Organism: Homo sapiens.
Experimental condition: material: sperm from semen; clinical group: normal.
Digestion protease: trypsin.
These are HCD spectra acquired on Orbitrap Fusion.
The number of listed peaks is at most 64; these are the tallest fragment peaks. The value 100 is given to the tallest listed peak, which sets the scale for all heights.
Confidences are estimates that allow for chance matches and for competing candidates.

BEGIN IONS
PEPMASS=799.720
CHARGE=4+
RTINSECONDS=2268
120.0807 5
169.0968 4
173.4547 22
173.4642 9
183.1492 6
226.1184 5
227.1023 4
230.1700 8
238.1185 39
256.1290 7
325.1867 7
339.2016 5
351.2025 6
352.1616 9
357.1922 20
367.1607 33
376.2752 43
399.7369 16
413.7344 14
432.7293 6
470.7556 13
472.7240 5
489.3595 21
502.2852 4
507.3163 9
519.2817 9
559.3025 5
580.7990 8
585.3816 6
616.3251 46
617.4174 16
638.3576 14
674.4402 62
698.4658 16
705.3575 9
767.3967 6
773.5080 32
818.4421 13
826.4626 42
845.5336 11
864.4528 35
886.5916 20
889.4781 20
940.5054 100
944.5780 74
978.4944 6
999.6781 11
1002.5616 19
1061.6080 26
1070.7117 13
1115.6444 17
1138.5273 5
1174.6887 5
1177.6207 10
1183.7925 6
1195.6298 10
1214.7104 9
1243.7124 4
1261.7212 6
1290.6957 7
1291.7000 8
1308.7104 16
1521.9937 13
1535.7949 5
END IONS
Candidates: {"(+229.16)-ASGGGGPINPASLPPGDPQLIAIIVGQLK(+229.16)": 0.99}
PTMs: a TMT 6/10/11-plex tag on the N-terminus and a TMT 6/10/11-plex tag on K29
Share of listed intensity explained: 63%
Backbone bonds with an ion: 17 of 28
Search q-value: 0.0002
Protein: Biorientation of chromosomes in cell division protein 1-like 2 (BOD1L2, Q8IYS8)
Order not shown by the fragments: A1-G4, P7-I8, P10-S12, P14-D17, P18-L20
Fragment matches: 376.28 y1 +K(+229.16); 489.36 y2 +L; 617.42 y3 +Q; 674.44 y4 +G; 773.51 y5 +V; 886.59 y6 +I; 999.68 y7 +I; 1070.71 y8 +A; 1183.79 y9 +I; 1521.99 y12 +PQL; 944.58 y16++; 502.29 b4; 559.30 b5 +G; 616.33 b6 +G; 826.46 b8 +PI; 940.51 b9 +N; 1195.63 b12 +PAS; 1308.71 b13 +L; 1177.62 b12-H2O; 1290.70 b13-H2O; 169.10 int(PA); 226.12 int(PQ); 238.12 int(PAS-H2O); 256.13 int(PAS); 325.19 int(PIN); 339.20 int(PQL); 367.16 int(PPGD); 230.17 intact tag; 1291.70 b13-H2O isotope